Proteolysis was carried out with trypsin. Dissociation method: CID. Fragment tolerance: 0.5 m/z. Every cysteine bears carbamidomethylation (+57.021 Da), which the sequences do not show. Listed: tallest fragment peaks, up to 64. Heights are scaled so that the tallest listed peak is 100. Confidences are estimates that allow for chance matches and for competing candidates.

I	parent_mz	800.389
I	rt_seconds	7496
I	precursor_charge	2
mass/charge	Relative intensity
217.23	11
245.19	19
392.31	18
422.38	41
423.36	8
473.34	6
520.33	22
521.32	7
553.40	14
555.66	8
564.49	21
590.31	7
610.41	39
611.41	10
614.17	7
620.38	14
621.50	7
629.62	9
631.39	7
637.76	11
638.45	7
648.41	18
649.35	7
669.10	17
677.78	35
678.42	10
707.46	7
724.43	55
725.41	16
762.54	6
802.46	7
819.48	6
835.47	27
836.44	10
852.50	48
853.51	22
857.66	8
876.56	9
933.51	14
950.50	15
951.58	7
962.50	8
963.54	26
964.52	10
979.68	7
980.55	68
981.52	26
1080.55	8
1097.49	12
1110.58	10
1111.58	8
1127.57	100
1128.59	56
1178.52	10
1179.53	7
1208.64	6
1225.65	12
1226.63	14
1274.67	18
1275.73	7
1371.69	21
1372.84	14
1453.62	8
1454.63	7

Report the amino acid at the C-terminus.
K, lysine.

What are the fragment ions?
y9+	1127.57
y8+	980.55
y9+ isotope	1128.59
y6+	724.43
y7+	852.50
y3+	422.38
y5+	610.41
y7-NH3+	835.47
y8-NH3+	963.54
y8+ isotope	981.52
y7+ isotope	853.51
y9++	564.49
y11+	1371.69
y10+	1274.67
y6+ isotope	725.41
y4+	553.40
b5+	620.38
y11+ isotope	1372.84
y8-NH3+ isotope	964.52
y9-NH3+	1110.58
b10+	1178.52
y7-NH3+ isotope	836.44
y5+ isotope	611.41
b7+	876.56
b12+	1453.62
y9-NH3+ isotope	1111.58
y3+ isotope	423.36
b12+ isotope	1454.63
y6-NH3+	707.46
y10+ isotope	1275.73
b10+ isotope	1179.53
b5+ isotope	621.50
b4+	473.34

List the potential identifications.
- DIPFFQQNGMFQK, high

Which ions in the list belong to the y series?
y3, y4, y5, y6, y7, y8, y9, y10 and y11.

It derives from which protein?
Uncharacterized protein (Bd2456, Q6MKE2, Bdellovibrio bacteriovorus), residues 125 to 137.

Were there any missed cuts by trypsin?
Zero missed sites.